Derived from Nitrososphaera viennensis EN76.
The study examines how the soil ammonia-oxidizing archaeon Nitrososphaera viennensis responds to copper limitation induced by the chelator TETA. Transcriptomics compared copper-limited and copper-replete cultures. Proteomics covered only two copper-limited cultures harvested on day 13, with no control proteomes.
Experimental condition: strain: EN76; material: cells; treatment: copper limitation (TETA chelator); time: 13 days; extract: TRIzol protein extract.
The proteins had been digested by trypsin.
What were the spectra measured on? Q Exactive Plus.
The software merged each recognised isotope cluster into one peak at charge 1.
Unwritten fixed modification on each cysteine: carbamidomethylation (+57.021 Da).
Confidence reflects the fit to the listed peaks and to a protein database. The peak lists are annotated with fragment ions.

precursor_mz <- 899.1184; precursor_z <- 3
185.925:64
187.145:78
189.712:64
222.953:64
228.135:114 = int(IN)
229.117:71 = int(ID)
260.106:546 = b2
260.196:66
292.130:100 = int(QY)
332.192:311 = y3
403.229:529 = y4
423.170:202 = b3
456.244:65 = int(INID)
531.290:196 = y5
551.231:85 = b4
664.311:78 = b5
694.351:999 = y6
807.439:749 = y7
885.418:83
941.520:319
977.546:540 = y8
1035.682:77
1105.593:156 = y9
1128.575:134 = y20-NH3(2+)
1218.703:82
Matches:
1) MQYQINIDIDDAGLQK(ac)IYQAGQK (99%)
Modifications: acetylation on K16; Elemental formula: C118H187N31O39S; Theoretical neutral mass: 2694.3323 Da; Precursor mass error: +0.4 ppm; Intensity explained: 84%; Backbone bonds with an ion: 11 of 22; Source protein: Uncharacterized protein (NVIE_021810, A0A060HSL5); Location: 1-23; Stretches of unproven order: M1-Q2, N6-L14, G21-K23